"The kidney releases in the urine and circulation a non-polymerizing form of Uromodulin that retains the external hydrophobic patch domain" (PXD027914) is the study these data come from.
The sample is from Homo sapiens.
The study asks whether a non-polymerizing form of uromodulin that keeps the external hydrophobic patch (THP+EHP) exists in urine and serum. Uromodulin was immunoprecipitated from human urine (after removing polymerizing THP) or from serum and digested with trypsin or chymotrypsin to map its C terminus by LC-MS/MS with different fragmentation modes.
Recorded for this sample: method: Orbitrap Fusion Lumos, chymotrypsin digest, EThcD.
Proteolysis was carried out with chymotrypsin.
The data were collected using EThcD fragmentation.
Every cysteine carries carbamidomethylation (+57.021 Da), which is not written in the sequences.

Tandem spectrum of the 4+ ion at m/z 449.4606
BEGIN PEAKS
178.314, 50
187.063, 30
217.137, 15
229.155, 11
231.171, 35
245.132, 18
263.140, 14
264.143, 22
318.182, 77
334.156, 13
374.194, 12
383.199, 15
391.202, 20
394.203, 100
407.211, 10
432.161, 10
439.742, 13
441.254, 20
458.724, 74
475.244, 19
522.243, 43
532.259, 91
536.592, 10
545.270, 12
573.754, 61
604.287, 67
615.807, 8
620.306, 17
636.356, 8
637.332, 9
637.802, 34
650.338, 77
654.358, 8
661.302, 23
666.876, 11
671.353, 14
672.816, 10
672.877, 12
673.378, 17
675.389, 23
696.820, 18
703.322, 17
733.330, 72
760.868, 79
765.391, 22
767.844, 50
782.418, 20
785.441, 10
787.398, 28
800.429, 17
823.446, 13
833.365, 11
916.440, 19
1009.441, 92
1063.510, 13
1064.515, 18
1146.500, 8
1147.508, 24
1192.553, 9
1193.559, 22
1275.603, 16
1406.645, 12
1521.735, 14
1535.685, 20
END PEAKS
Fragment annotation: 394.203 = c6(2+), 1009.441 = z8, 532.259 = c8(2+), 760.868 = c12(2+), 650.338 = c5, 458.724 = c7(2+), 733.330 = z6, 604.287 = z5, 573.754 = z9(2+), 767.844 = z12(2+), 522.243 = c4, 637.802 = z10(2+), 787.398 = c6, 1147.508 = z9+1, 661.302 = c10(2+), 1535.685 = z12+1, 391.202 = c3, 475.244 = z4, 916.440 = c7, 696.820 = c11(2+), 245.132 = b2, 620.306 = y5, 703.322 = z11(2+), 1275.603 = z10+1, 217.137 = a2, 263.140 = c6(3+), 1063.510 = c8, 1406.645 = z11+1, 833.365 = z13(2+), 536.592 = c13(3+), 1192.553 = c9, 1146.500 = z9
Call: IMEMKHEFEEAKSW (confidence 99%)
Modifications: none
Molecular formula: C80H119N19O24S2
Error: +0.9 ppm
Share of listed intensity explained: 67%
Cleavages seen: 13 of 13
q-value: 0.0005
From protein: Mannosyl-oligosaccharide 1,2-alpha-mannosidase IA (MAN1A1, P33908)
Location: 250-263
Taxon: Homo sapiens
Residues whose order the peaks leave open: none